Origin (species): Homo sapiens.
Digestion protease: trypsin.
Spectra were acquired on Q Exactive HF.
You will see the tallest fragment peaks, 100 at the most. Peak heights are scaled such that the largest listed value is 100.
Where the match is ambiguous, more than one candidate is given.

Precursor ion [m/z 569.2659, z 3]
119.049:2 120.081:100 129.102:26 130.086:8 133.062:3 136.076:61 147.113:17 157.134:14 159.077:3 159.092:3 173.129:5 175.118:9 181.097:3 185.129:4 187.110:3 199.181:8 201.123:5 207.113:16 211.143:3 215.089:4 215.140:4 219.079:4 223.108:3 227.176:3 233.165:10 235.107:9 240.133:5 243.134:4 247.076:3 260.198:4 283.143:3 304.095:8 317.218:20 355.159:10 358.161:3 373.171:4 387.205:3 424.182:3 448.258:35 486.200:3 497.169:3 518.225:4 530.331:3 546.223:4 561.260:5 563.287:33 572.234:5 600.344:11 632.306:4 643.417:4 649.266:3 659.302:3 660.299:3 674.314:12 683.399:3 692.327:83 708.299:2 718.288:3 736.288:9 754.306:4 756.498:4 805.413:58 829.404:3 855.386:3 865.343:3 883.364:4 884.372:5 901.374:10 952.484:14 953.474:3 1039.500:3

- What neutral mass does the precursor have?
  M = (m/z − 1.00728) × 3 = 1704.776 Da.

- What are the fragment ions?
  147.113 -> y1, 260.198 -> y2, 317.218 -> y3, 448.258 -> y4, 563.287 -> y5, 692.327 -> y6, 805.413 -> y7, 952.484 -> y8, 373.171 -> b3, 754.306 -> b6, 901.374 -> b7, 129.102 -> y1-H2O, 130.086 -> y1-NH3, 674.314 -> y6-H2O, 240.133 -> b2-H2O, 355.159 -> b3-H2O, 486.200 -> b4-H2O, 649.266 -> b5-H2O, 883.364 -> b7-H2O, 207.113 -> internal SF-CO, 215.140 -> internal LE-CO, 219.079 -> internal DM-CO, 235.107 -> internal SF, 243.134 -> internal LE, 247.076 -> internal DM, 304.095 -> internal DMG, 358.161 -> internal LED, 497.169 -> internal DMYS, 120.081 -> immonium F, 136.076 -> immonium Y, 884.372 -> b7-H2O isotope

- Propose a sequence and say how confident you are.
  EKDMYSFLEDMGLK
Assignment confidence: very strong
Runners-up: none